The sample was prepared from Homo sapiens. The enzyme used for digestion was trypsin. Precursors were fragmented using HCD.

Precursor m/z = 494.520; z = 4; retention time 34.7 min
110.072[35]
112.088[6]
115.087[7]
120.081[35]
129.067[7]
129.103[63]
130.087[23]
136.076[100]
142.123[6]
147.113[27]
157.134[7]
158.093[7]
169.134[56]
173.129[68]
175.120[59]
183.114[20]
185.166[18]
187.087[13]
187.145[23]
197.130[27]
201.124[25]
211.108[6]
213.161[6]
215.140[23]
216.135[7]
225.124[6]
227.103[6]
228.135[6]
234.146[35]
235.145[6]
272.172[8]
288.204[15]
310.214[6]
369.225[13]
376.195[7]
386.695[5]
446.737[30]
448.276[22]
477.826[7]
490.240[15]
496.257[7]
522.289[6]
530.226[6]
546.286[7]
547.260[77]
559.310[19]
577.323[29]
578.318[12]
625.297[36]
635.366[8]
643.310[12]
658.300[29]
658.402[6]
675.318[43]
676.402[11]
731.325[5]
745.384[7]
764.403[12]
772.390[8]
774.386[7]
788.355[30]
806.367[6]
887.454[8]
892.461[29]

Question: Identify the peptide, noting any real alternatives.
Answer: HRDIIEQPVLVQGNSNR (confidence 0.90)

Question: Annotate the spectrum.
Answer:
175.120  y1
376.195  y3
490.240  y4
547.260  y5
675.318  y6
774.386  y7
635.366  b5
764.403  b6
892.461  b7
446.737  b7(2+)
158.093  y1-17
530.226  y5-17
658.300  y6-17
310.214  int(PVL)
110.072  imm. H
112.088  imm. R-17